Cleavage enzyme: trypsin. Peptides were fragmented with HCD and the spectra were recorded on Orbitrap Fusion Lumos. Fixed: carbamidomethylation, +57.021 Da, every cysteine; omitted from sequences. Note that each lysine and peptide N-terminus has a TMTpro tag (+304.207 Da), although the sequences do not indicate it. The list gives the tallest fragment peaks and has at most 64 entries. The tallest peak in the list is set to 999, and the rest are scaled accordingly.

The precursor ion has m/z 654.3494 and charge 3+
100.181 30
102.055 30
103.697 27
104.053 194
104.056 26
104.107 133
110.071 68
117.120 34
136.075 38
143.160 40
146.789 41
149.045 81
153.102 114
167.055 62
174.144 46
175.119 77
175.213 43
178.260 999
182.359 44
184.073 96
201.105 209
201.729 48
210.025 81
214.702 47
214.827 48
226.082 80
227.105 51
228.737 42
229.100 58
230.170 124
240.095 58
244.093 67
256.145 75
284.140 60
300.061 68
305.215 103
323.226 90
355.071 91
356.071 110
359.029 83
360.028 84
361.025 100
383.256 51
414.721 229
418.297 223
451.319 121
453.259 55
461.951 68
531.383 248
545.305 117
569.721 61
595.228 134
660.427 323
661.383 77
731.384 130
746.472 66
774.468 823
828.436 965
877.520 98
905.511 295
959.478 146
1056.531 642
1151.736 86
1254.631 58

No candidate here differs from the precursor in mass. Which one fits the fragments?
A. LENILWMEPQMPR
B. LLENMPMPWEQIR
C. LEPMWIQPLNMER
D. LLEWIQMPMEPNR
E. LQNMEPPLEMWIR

Choose B, LLENMPMPWEQIR.

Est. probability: 0.99
Fragment ions: 175.12 y(1), 545.31 y(4), 731.38 y(5), 828.44 y(6), 414.72 y(6)²⁺, 959.48 y(7), 1056.53 y(8), 418.30 b(1), 531.38 b(2), 660.43 b(3), 774.47 b(4), 905.51 b(5), 746.47 a(4), 877.52 a(5), 201.11 MP-CO internal, 226.08 EN-H2O internal, 229.10 MP internal, 244.09 EN internal, 256.15 PW-CO internal, 284.14 PW internal, 102.06 Imm-E, 104.05 Imm-M, 305.22 whole tag